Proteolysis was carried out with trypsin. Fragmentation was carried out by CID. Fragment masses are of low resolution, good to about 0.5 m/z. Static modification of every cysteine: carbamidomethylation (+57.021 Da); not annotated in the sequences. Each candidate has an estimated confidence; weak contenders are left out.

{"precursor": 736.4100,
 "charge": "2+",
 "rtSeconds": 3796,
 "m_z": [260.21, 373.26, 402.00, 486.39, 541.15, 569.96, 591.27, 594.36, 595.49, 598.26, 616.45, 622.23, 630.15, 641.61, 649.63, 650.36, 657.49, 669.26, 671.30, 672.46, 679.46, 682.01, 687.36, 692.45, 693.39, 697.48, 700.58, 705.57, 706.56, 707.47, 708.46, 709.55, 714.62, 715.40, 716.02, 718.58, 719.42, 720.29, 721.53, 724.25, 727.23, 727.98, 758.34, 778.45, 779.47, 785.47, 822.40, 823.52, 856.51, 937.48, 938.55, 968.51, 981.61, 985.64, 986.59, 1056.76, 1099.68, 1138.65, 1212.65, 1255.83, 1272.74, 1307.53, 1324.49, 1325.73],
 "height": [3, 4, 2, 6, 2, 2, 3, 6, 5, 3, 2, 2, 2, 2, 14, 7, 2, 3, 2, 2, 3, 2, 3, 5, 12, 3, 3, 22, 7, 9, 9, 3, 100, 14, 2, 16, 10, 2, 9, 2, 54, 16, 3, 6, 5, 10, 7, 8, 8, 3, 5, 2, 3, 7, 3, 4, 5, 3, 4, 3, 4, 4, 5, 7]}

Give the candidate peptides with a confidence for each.
AQSEAEAAGK[+43.0058]IIIK (confidence 0.90)

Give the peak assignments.
260.21 [y2], 373.26 [y3], 486.39 [y4], 598.26 [b6-H2O], 657.49 [y5], 669.26 [b7-H2O], 687.36 [b7], 697.48 [y6-NH3], 714.62 [y6], 727.23 [p-H2O++], 758.34 [b8], 785.47 [y7], 856.51 [y8], 985.64 [y9], 1056.76 [y10], 1099.68 [b11], 1212.65 [b12], 1272.74 [y12], 1325.73 [b13]

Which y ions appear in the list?
y2, y3, y4, y5, y6, y7, y8, y9, y10 and y12.

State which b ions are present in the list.
b7, b8, b11, b12 and b13.

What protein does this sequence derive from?
Isocitrate dehydrogenase [NADP] (icd, P39126), residues 269 to 282.

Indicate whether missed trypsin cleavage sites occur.
Zero missed sites.